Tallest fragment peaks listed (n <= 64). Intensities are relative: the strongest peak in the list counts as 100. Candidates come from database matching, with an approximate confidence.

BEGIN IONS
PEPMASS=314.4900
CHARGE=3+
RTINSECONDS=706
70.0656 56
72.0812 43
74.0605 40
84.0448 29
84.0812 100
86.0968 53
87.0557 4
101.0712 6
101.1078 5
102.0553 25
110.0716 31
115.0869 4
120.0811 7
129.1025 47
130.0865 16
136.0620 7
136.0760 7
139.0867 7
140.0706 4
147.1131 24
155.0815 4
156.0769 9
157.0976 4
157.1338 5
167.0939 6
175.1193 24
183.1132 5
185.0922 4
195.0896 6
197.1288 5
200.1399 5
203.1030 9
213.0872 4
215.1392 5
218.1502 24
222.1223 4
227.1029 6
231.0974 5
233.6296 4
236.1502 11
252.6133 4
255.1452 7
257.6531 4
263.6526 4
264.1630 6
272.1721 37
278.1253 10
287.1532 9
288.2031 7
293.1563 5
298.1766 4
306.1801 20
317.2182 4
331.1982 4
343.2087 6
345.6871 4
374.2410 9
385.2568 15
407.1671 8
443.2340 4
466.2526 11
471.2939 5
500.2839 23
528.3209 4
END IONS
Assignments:
147.1131	y1
74.0605	y1^2+
218.1502	y2
317.2182	y3
374.2410	y4
471.2939	y5
236.1502	y5^2+
129.1025	y1-18
130.0865	y1-17
200.1399	y2-18
278.1253	b3-64
407.1671	b4-64
293.1563	p-64^3+
70.0656	P immonium
72.0812	V immonium
84.0448	E-18 immonium
84.0812	K-17 immonium
101.1078	K immonium
102.0553	E immonium
110.0716	H immonium
Putative peptide: M[+15.9949]GHEPGVAK, 99%
Mods: oxidation on M1
Molecular formula: C39H64N12O13S
Monoisotopic mass: 940.4437 Da
Intensity explained: 57%
Backbone bonds with an ion: 5 of 8
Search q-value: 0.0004
Protein match: Claudin-11 (Cldn11, Q60771)
Organism: Mus musculus
Measured neutral mass: 940.448 Da
Residues whose order the peaks leave open: M1-E4

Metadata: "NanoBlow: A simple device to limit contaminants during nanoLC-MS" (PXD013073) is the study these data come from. Species of origin: Mus musculus. Recorded for this sample: material: brain tryptic digest; dose: 100 ng peptide injected. Digestion: trypsin. The fragmentation method was HCD, and the measurements were made on Q Exactive.